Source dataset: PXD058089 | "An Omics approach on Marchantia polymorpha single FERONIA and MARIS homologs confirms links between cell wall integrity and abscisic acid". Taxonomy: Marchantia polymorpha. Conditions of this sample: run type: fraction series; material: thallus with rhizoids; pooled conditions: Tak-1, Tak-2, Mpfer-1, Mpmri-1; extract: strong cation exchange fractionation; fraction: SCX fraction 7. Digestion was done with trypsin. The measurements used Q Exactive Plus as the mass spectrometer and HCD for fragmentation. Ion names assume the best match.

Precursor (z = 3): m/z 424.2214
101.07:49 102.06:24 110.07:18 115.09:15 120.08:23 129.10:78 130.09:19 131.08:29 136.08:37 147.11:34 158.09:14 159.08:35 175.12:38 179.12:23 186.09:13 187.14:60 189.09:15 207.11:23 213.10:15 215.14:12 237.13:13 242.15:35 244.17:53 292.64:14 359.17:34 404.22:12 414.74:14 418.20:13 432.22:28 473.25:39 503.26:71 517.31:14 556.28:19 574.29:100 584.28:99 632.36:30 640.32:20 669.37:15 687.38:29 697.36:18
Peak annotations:
175.12 → y(1) +R
432.22 → y(3) +QE
503.26 → y(4) +A
574.29 → y(5) +A
687.38 → y(6) +I
359.17 → b(3) +SRD
584.28 → b(5) +PQ
292.64 → b(5)++
697.36 → b(6) +I
158.09 → y(1)-NH3
556.28 → y(5)-H2O
669.37 → y(6)-H2O
101.07 → imm(Q)
102.06 → imm(E)
Call: SRDPQIAAQER (confidence 0.99)
PTMs: none
Theoretical neutral mass: 1269.6426 Da
Error: -0.2 ppm
Explained intensity: 44%
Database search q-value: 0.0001
Measured neutral mass: 1269.642 Da